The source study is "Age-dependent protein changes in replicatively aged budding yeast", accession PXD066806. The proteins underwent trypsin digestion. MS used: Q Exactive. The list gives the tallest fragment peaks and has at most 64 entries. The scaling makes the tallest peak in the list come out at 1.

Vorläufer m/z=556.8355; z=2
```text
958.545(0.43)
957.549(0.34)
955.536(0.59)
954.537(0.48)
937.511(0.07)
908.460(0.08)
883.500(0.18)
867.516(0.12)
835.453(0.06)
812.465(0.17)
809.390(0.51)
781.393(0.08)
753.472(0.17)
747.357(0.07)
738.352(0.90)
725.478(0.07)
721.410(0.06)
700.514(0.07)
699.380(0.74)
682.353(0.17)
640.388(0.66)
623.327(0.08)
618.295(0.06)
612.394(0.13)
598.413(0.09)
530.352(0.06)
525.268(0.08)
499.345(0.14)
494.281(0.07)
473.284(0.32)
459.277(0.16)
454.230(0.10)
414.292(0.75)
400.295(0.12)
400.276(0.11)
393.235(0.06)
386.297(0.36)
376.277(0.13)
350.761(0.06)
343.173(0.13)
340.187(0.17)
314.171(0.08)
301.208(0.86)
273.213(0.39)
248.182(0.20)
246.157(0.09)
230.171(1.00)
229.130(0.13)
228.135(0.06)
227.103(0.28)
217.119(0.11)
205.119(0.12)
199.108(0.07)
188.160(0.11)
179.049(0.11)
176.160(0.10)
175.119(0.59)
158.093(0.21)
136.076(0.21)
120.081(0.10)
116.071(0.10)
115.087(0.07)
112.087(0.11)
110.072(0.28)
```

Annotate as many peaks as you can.
mz,ion
112.087,Imm-R-NH3
158.093,y1-NH3
175.119,y1
199.108,int PE-CO
227.103,int PE
228.135,int LN
229.130,y2-NH3
230.171,intact tag
246.157,y2
273.213,a1
301.208,b1
340.187,int IPE
343.173,y3-NH3
386.297,a2
414.292,b2
454.230,int PELN
473.284,y4
525.268,int PELNA
612.394,a4
640.388,b4
682.353,y6-NH3
699.380,y6
725.478,a5
753.472,b5
812.465,y7
867.516,b6

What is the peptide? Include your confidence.
(+229.16)-AIPELNAR
ID confidence: 0.99